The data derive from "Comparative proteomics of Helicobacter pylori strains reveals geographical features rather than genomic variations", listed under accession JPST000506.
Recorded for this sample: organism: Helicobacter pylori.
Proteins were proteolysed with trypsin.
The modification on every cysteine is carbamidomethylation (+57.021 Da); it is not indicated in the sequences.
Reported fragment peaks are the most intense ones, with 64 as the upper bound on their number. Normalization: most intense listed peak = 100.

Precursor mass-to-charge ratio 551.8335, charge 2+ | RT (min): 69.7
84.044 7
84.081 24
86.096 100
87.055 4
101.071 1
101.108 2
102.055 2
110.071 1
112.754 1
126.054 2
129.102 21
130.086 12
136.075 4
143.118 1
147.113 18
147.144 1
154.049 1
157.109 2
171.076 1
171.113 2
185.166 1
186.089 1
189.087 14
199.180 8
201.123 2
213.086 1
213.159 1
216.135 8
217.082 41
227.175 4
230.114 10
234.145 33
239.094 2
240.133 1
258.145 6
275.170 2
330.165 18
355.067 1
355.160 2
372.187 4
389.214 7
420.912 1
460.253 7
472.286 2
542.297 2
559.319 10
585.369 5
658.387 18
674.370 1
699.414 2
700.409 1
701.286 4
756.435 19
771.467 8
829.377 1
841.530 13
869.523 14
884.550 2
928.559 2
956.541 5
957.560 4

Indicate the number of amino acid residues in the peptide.
10 residues.

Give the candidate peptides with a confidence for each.
RTITINGLSK (firm)

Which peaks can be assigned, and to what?
- immonium K-NH3, 84.081
- immonium L/I, 86.096
- immonium N, 87.055
- immonium K, 101.108
- y1-H2O, 129.102
- y1-NH3, 130.086
- int(GL-CO), 143.118
- y1, 147.113
- int(GL), 171.113
- int(LS), 201.123
- y2-H2O, 216.135
- y2, 234.145
- int(GLS-H2O), 240.133
- int(GLS), 258.145
- int(NGLS), 372.187
- b4, 472.286
- b5, 585.369
- b6, 699.414
- b7, 756.435
- a8, 841.530
- b8, 869.523
- a9, 928.559
- b9, 956.541

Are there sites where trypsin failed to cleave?
Uncut after R1; total 1.